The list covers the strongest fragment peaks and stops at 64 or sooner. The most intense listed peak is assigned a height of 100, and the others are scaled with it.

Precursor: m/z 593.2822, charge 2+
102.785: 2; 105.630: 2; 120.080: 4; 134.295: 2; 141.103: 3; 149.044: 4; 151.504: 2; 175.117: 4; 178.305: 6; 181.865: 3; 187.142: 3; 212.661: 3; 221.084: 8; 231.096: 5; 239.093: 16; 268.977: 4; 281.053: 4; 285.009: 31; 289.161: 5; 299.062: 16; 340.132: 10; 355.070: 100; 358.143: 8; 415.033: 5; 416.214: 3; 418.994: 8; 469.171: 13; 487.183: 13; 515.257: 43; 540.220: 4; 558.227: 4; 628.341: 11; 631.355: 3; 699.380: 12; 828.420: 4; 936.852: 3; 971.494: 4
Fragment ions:
175.117,y1
289.161,y2
340.132,b3-18
358.143,b3
469.171,b4-18
487.183,b4
515.257,y4
558.227,b5
628.341,y5
699.380,y6
828.420,y7
Candidates, best first:
- C[Pyro-carbamidomethyl]LTEALPENR (more likely than not)

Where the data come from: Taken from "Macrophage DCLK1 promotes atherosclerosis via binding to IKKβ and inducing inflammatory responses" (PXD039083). Origin (species): Homo sapiens. Recorded for this sample: strain: HEK293T; material: cell lysate immunoprecipitate; genotype: Flag-DCLK1 overexpression; extract: co-immunoprecipitation. Protease used: trypsin. Setup: Q Exactive Plus, HCD.